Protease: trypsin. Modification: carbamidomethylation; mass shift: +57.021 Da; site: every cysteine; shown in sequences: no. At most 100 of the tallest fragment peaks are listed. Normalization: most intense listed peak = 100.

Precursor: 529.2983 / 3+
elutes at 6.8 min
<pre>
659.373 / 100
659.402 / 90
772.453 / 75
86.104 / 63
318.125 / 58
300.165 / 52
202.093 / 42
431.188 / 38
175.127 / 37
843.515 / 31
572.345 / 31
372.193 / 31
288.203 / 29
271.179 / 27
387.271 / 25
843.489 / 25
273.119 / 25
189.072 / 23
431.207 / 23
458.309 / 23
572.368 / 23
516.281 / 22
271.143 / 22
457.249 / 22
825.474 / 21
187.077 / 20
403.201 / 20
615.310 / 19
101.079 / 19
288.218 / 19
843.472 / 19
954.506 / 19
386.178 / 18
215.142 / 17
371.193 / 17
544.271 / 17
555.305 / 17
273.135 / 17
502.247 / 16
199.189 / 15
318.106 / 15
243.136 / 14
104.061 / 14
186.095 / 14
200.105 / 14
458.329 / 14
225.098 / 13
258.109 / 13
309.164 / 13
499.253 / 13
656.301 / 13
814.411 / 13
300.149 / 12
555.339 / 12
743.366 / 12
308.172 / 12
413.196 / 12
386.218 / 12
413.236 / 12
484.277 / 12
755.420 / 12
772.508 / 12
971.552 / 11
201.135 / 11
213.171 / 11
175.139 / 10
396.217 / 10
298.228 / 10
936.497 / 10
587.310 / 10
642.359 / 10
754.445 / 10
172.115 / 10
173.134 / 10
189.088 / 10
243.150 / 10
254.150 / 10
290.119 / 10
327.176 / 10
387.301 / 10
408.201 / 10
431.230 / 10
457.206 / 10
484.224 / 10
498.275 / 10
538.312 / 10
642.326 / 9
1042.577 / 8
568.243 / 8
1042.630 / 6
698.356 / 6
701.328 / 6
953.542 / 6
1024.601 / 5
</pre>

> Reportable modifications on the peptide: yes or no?
No modification to report.

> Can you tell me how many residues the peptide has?
15 residues long.

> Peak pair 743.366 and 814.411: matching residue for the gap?
Measured gap 71.045 versus residue mass 71.037: a match to alanine (A).

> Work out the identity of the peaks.
288.203 y2 +LR | 387.271 y3 +V | 458.309 y4 +A | 572.345 y5 +N | 659.373 y6 +S | 772.453 y7 +L | 843.515 y8 +A | 971.552 y9 +Q | 1042.577 y10 +A | 189.072 b2 +MG | 318.106 b3 +E | 431.188 b4 +L | 544.271 b5 +I | 615.310 b6 +A | 743.366 b7 +Q | 814.411 b8 +A | 271.179 y2-NH3 | 555.339 y5-NH3 | 642.359 y6-NH3 | 754.445 y7-H2O | 755.420 y7-NH3 | 825.474 y8-H2O | 413.236 y8-H2O++ | 953.542 y9-H2O | 954.506 y9-NH3 | 1024.601 y10-H2O | 413.196 b4-H2O | 290.119 a3 | 403.201 a4 | 516.281 a5 | 587.310 a6 | 273.119 int(SNA) | 300.149 int(GEL)

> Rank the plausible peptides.
- MGELIAQALSNAVLR - 0.99

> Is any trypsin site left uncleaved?
None were missed.

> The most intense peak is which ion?
m/z 659.373 is y6: the last 6 residues (SNAVLR), charge 1+.